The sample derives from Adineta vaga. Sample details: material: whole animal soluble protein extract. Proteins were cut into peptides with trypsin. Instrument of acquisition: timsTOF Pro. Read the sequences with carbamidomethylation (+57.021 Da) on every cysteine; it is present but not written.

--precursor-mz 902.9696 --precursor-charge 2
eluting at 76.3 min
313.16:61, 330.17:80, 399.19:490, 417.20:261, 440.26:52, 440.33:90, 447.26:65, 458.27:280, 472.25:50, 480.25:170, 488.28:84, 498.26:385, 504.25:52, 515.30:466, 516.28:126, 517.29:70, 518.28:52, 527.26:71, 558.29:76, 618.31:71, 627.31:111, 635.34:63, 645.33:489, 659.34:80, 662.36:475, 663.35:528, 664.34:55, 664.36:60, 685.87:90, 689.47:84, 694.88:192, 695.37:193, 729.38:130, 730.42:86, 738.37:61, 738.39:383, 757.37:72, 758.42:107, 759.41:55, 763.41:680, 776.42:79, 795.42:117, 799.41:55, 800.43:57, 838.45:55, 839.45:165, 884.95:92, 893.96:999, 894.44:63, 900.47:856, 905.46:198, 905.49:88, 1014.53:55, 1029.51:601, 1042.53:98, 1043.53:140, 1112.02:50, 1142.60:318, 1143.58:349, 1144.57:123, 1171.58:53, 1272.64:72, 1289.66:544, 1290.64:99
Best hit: ESLSVFLEHTFGPSVR
Assignment confidence: very strong, 99%
Modified residues: none | Formula: C82H125N21O25 | Precursor error: +5.0 ppm | Stretches of unproven order: S2-L3, P13-R16
Labelled peaks: p-H2O^2 = 893.96, y(8) = 900.47, y(7) = 763.41, y(9) = 1029.51, y(11) = 1289.66, b(4)-H2O = 399.19, y(11)^2 = 645.33, y(6) = 662.36, y(5) = 515.30, b(5)-H2O = 498.26, y(13)^2 = 738.39, b(10) = 1143.58, y(10) = 1142.60, y(4) = 458.27, b(4) = 417.20, b(8) = 905.46, y(12)^2 M+1 = 695.37, y(12)^2 = 694.88, y(13)-H2O^2 = 729.38, b(7)-H2O = 758.42, b(11) = 1290.64, b(9) = 1042.53, y(12)-H2O^2 = 685.87, b(3) = 330.17, b(7) = 776.42, b(11)-H2O = 1272.64, b(14)-H2O^2 = 757.37, int(FLEH) = 527.26, int(LSVF) = 447.26, y(15)^2 = 838.45, a(9) = 1014.53, y(4)-H2O = 440.26